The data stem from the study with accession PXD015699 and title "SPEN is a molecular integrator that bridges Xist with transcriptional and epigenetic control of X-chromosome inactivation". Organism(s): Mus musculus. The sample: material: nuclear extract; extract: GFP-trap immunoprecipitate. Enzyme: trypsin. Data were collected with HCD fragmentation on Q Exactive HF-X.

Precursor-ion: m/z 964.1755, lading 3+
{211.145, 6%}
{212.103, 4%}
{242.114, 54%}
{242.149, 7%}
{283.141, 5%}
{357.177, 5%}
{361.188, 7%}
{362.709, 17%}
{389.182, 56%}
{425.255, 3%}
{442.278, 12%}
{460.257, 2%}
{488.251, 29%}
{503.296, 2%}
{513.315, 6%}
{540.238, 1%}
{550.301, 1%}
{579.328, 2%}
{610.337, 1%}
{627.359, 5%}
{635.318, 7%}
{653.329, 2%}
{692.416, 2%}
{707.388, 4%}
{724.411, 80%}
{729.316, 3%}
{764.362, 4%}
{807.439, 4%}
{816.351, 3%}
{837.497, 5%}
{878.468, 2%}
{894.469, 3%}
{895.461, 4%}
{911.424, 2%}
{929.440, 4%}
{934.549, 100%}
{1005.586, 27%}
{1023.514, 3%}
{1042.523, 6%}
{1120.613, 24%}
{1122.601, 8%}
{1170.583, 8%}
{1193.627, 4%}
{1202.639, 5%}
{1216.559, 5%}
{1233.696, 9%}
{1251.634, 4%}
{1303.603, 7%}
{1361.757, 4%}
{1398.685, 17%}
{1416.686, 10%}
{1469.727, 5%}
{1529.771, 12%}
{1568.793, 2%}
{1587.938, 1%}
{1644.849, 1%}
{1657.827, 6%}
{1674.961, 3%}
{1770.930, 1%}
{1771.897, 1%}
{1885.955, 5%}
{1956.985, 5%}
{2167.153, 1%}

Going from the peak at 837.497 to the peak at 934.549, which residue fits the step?
They sit 97.052 apart, and that matches proline (P) (residue mass 97.053).

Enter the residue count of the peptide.
A total of 26 residues.

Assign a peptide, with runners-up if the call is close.
1) [Acetyl]-AQFVFESDLHSLLQLDAPIPNAPVAR [high]

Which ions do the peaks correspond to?
internal-PI at 211.145 | internal-PN at 212.103 | b2+ at 242.114 | internal-LQ at 242.149 | internal-PNA at 283.141 | internal-QLD at 357.177 | a3+ at 361.188 | y7++ at 362.709 | b3+ at 389.182 | y4-NH3+ at 425.255 | y4+ at 442.278 | a4+ at 460.257 | b4+ at 488.251 | y10++ at 503.296 | y5+ at 513.315 | internal-PNAPVA at 550.301 | y6-NH3+ at 610.337 | y6+ at 627.359 | b5+ at 635.318 | y7-NH3+ at 707.388 | y7+ at 724.411 | b6+ at 764.362 | y8+ at 837.497 | y9+ at 934.549 | y10+ at 1005.586 | y11+ at 1120.613 | y22-NH3++ at 1193.627 | b10+ at 1216.559 | y12+ at 1233.696 | b11+ at 1303.603 | y13+ at 1361.757 | b12+ at 1416.686 | b13+ at 1529.771 | y15+ at 1587.938 | b14+ at 1657.827 | y16+ at 1674.961 | b17+ at 1956.985

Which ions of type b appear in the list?
b2, b3, b4, b5, b6, b10, b11, b12, b13, b14 and b17.